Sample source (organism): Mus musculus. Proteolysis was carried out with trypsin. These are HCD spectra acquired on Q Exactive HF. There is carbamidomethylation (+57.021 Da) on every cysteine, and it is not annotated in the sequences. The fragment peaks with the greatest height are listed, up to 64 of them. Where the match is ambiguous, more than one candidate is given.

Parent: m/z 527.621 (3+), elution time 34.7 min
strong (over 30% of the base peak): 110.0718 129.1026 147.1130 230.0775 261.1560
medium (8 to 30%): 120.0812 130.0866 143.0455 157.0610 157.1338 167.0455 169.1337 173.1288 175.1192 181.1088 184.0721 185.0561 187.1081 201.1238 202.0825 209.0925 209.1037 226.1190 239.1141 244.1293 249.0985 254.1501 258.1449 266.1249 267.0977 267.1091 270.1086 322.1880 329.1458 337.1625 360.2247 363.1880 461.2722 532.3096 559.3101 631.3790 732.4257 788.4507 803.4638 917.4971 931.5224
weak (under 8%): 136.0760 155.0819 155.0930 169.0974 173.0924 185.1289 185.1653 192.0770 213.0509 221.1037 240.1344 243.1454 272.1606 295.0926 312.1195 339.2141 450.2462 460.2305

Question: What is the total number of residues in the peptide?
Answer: Residues: 15.

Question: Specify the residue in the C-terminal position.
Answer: Lysine [K].

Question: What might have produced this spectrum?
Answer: NDVLAHQATVATVNK
Estimated probability: 99%
Other possibilities: none close

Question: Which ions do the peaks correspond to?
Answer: 110.0718: immonium H | 129.1026: y1-H2O+ | 130.0866: y1-NH3+ | 147.1130: y1+ | 155.0819: int AT-H2O | 157.1338: int LA-CO | 173.0924: int AT | 173.1288: int TV-CO | 181.1088: int AH-CO | 185.1289: int LA | 201.1238: int TV | 202.0825: a2+ | 209.1037: int AH | 213.0509: b2-NH3+ | 230.0775: b2+ | 243.1454: y2-H2O+ | 244.1293: y2-NH3+ | 254.1501: int ATV-H2O | 258.1449: y5-NH3++ | 261.1560: y2+ | 266.1249: int HQ | 272.1606: int ATV | 312.1195: b3-NH3+ | 322.1880: int LAH | 329.1458: b3+ | 337.1625: int AHQ | 360.2247: y3+ | 450.2462: int LAHQ | 461.2722: y4+ | 532.3096: y5+ | 631.3790: y6+ | 732.4257: y7+ | 803.4638: y8+ | 931.5224: y9+

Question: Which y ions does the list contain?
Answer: y1, y2, y3, y4, y5, y6, y7, y8 and y9.

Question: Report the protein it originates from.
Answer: Microtubule-actin cross-linking factor 1, isoforms 6/7 (Macf1, Q69ZZ9), residues 2190 to 2204.

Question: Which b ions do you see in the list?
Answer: b2 and b3.